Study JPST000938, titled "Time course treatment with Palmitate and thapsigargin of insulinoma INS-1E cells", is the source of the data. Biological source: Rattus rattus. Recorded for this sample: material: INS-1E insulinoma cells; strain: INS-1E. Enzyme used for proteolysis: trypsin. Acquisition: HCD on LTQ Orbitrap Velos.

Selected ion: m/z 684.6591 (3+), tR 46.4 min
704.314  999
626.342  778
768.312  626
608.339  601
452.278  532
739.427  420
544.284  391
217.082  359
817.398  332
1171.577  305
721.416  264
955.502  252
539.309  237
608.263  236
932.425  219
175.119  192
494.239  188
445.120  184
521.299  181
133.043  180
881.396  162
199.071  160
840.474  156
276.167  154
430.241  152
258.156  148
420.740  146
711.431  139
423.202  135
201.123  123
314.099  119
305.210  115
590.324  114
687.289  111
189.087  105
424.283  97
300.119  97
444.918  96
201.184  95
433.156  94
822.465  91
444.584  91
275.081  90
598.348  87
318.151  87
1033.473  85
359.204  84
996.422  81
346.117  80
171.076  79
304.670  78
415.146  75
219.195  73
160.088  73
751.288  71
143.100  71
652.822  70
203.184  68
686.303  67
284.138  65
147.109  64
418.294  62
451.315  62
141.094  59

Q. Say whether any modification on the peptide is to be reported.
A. Yes. Present: an iTRAQ 8-plex tag on the N-terminus, carbamidomethylation on C10 and oxidation on M13.

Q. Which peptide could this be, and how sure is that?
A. [iTRAQ8plex]-FSSITDTDIC[Carbamidomethyl]NAM[Oxidation]TR
Estimated probability: 99%

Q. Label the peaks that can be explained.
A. 175.119 y1, 276.167 y2, 423.202 y3, 494.239 y4, 768.312 y6, 881.396 y7, 996.422 y8, 452.278 b1, 539.309 b2, 626.342 b3, 739.427 b4, 840.474 b5, 955.502 b6, 1171.577 b8, 258.156 y2-H2O, 359.204 y3-CH4SO, 430.241 y4-CH4SO, 544.284 y5-CH4SO, 704.314 y6-CH4SO, 751.288 y6-NH3, 817.398 y7-CH4SO, 932.425 y8-CH4SO, 1033.473 y9-CH4SO, 521.299 b2-H2O, 608.339 b3-H2O, 721.416 b4-H2O, 822.465 b5-H2O, 424.283 a1, 598.348 a3, 711.431 a4, 189.087 int(TD-CO), 199.071 int(TD-H2O), 201.123 int(SI), 217.082 int(TD), 275.081 int(C[Carbamidomethyl]N), 346.117 int(C[Carbamidomethyl]NA), 433.156 int(TDTD), 133.043 C(cam) immonium, 305.210 tag ion

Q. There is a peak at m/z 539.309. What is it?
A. Identity of m/z 539.309: b2 - the first 2 residues (FS), charge 1+.

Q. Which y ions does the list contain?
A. y1, y2, y3, y4, y6, y7 and y8.

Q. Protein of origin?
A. DNA topoisomerase (Top3b, D4A9Z2, Rattus norvegicus), residues 152 to 166.

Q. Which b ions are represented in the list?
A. b1, b2, b3, b4, b5, b6 and b8.